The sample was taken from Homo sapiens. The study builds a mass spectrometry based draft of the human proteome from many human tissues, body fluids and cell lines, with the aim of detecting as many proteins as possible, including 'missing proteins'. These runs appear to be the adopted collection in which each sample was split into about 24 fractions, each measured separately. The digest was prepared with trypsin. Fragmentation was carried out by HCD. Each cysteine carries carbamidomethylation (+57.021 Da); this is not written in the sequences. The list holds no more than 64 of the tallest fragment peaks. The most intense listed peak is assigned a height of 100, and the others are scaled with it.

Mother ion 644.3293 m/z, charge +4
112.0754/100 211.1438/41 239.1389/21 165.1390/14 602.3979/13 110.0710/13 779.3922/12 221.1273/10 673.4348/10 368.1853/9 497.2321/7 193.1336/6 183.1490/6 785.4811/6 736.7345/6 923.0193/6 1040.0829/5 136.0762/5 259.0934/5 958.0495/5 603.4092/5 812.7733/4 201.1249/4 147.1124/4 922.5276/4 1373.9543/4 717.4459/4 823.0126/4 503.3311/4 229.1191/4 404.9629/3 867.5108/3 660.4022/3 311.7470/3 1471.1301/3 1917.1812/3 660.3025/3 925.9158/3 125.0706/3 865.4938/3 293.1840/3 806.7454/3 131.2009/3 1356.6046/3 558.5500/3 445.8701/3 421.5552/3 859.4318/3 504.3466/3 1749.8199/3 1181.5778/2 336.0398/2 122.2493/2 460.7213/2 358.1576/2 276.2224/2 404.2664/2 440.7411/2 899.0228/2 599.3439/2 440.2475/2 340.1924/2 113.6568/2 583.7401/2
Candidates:
* (ac)-PVEEYANCHLARAPNHAVVTRK (90%)
Chemical formula: C111H176N36O33S
Calculated monoisotopic mass: 2573.2921 Da
Bonds covered: 7 of 21
Source protein: Serotransferrin (TF, P02787)
Protein positions: 589-610
Organism: Homo sapiens
Assignments: H immonium (110.07); a1 (112.08); Y immonium (136.08); y1 (147.11); int(VT) (201.12); a2 (211.14); b2-H2O (221.13); int(VE) (229.12); b2 (239.14); int(EE) (259.09); int(VEE) (358.16); b3 (368.19); y3 (404.27); y4 (503.33); y5 (602.40); y6 (673.43); y20 3+ (779.39)